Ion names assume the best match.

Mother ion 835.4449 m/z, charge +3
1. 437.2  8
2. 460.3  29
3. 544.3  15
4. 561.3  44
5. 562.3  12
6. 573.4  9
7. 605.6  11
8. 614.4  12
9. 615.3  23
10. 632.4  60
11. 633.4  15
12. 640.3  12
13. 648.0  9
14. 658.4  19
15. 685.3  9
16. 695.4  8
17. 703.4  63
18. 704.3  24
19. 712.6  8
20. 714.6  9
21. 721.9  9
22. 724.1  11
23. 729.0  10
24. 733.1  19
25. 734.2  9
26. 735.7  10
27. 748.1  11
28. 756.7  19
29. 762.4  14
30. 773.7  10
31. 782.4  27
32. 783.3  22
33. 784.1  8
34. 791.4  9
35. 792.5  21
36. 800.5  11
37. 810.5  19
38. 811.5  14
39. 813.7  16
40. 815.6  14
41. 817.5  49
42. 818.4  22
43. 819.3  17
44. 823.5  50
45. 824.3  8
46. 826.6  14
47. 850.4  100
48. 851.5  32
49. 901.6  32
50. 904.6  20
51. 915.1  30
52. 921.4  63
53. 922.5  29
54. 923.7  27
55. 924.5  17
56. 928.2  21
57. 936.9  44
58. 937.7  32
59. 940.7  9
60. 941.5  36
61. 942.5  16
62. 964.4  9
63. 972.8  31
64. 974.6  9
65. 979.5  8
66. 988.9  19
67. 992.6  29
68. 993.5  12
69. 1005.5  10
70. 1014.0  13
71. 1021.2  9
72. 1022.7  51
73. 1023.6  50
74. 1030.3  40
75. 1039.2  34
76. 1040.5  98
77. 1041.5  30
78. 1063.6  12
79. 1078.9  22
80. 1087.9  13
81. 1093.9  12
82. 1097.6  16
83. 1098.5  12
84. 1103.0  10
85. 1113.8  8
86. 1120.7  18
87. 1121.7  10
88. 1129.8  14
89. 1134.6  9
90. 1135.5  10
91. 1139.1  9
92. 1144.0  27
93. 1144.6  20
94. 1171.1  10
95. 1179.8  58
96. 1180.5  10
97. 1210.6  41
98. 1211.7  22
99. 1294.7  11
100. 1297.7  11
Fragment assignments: y4+ 460.3, y5+ 561.3, y6+ 632.4, y7+ 703.4, y8+ 850.4, y9+ 921.4, y10+ 992.6, y11+ 1063.6, y12+ 1120.7, y14+ 1294.7, y14++ 648.0, y16++ 733.1, y17++ 782.4, y22++ 1039.2, y23++ 1103.0, b6+ 658.4, b9+ 941.5, b10+ 1040.5, b11+ 1097.6, b12+ 1210.6, b13+ 1297.7, b17++ 792.5, b19++ 901.6, b20++ 936.9, b21++ 972.8, b25++ 1179.8, y5-NH3+ 544.3, y6-H2O+ 614.4, y6-NH3+ 615.3, b6-H2O+ or b13-H2O++ 640.3, b9-NH3+ or y20++ 924.5, y5+ M+1 562.3, y6+ M+1 633.4, y8+ M+1 851.5, y9+ M+1 922.5, b9+ M+1 942.5, y10+ M+1 993.5, b10+ M+1 1041.5, b11+ M+1 1098.5, y12+ M+1 1121.7, b12+ M+1 1211.7
Hits: {"DLAQTEGLLVGISSGAAAFAATEIAK": "75%", "DLAQTEGILVGISSGAAAFAATEIAK": "20%"}
I/L variants: identical fragment masses.

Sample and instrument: The proteins underwent trypsin digestion. The instrument in this experiment was LTQ Orbitrap Velos; ions were fragmented by CID. Fragment masses are of low resolution, good to about 0.5 m/z.